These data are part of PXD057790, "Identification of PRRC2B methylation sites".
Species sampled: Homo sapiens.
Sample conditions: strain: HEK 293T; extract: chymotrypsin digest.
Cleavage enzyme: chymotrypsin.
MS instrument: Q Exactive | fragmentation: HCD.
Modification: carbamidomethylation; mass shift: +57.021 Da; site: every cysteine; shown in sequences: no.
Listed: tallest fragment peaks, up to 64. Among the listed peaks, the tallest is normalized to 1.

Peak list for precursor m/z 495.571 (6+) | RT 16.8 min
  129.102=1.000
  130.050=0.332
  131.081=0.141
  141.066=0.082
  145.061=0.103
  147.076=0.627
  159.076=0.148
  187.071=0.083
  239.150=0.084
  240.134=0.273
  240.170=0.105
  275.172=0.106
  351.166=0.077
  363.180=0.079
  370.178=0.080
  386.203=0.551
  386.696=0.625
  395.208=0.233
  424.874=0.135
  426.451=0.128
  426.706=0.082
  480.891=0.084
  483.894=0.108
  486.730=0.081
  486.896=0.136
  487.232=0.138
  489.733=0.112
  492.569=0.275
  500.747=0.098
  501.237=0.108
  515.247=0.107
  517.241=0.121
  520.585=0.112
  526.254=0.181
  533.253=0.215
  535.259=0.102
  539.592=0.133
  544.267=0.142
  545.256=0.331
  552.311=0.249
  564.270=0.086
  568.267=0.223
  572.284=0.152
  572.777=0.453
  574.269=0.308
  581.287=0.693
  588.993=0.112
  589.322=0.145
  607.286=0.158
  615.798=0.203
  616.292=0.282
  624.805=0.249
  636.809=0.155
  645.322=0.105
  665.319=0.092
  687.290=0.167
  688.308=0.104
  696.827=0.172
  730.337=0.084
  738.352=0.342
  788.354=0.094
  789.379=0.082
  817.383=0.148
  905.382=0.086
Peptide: KKMASEREGSGSSGTGEQKEDQKEEKQ
Confidence: 90%
PTMs: none; Monoisotopic mass: 2967.3840 Da; Matched intensity: 71%; Backbone bonds with an ion: 12 of 26; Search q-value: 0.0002; Protein match: Stress-70 protein, mitochondrial (HSPA9, P38646); Position in protein: 653-679; Taxon: Homo sapiens; Measured neutral mass: 2967.382 Da
Ions assigned:
b(2) 2+	129.102
y(1)-NH3	130.050
int AS-CO	131.081
int AS-H2O	141.066
int GS	145.061
y(1)	147.076
int AS	159.076
int EG	187.071
b(2)-NH3	240.170
y(2)	275.172
y(3)-H2O	386.203
y(6)-NH3 2+	386.696
y(6) 2+	395.208
y(12) 3+	492.569
b(9)-NH3 2+	500.747
y(4)-H2O	515.247
y(8) 2+	517.241
y(13) 3+	526.254
y(4)	533.253
b(10)-NH3 2+	544.267
y(14) 3+	545.256
b(11)-H2O 2+	572.284
b(11)-NH3 2+	572.777
y(15) 3+	574.269
b(11) 2+	581.287
b(12)-H2O 2+	615.798
b(12)-NH3 2+	616.292
b(12) 2+	624.805
y(10)-NH3 2+	636.809
y(10) 2+	645.322
b(14)-NH3 2+	688.308
b(14) 2+	696.827
y(12) 2+	738.352
y(14) 2+	817.383